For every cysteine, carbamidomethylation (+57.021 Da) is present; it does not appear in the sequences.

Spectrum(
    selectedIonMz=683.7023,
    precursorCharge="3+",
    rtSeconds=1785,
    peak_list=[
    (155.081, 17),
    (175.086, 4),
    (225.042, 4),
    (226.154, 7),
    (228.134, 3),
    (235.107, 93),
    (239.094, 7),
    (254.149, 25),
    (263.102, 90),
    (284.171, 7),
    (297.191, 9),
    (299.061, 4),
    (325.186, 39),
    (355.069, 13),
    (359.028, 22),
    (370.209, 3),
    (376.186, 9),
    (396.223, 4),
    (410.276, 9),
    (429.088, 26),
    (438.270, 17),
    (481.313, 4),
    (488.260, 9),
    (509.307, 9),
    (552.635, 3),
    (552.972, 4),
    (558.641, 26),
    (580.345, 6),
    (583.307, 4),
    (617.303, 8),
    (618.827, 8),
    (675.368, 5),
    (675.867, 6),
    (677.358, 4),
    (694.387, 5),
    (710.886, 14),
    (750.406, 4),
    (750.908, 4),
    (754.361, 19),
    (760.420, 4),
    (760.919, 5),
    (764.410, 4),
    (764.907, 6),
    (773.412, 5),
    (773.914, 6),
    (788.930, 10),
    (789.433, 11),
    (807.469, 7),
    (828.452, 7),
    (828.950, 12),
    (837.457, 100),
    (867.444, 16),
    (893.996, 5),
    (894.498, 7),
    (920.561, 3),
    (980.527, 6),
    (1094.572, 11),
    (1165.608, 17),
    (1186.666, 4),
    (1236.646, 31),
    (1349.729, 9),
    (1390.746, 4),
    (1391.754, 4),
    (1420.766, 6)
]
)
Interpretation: DFIPGVAIAANIIHEGFHK (99%)
Calculated monoisotopic mass: 2048.0843 Da | Explained intensity: 79% | Bonds covered: 15 of 18 | Neutral mass: 2048.085 Da
Assigned peaks: y2 (284.17) | y4 (488.26) | y5 (617.30) | y6 (754.36) | y7 (867.44) | y8 (980.53) | y9 (1094.57) | y10 (1165.61) | y10²⁺ (583.31) | y11 (1236.65) | y11²⁺ (618.83) | y12 (1349.73) | y12²⁺ (675.37) | y13 (1420.77) | y13²⁺ (710.89) | y14²⁺ (760.42) | y15²⁺ (788.93) | y16²⁺ (837.46) | y16³⁺ (558.64) | y17²⁺ (894.00) | b2 (263.10) | b3 (376.19) | y16-H2O²⁺ (828.45) | y16-NH3²⁺ (828.95) | a2 (235.11) | int PG (155.08) | int NI (228.13) | int PGV (254.15) | int PGVA (325.19) | int IAAN (370.21) | int PGVAI (438.27) | int PGVAIA (509.31) | y12²⁺ M+1 (675.87) | y14²⁺ M+1 (760.92) | y15²⁺ M+1 (789.43) | y17²⁺ M+1 (894.50)

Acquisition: Sample: Homo sapiens. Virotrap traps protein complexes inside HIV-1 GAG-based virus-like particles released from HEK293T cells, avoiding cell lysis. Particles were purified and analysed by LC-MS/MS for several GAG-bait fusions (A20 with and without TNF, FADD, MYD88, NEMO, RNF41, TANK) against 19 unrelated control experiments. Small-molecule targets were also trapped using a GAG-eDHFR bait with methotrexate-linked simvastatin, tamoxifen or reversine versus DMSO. Digestion of the proteins employed trypsin. Fragmentation mode: HCD.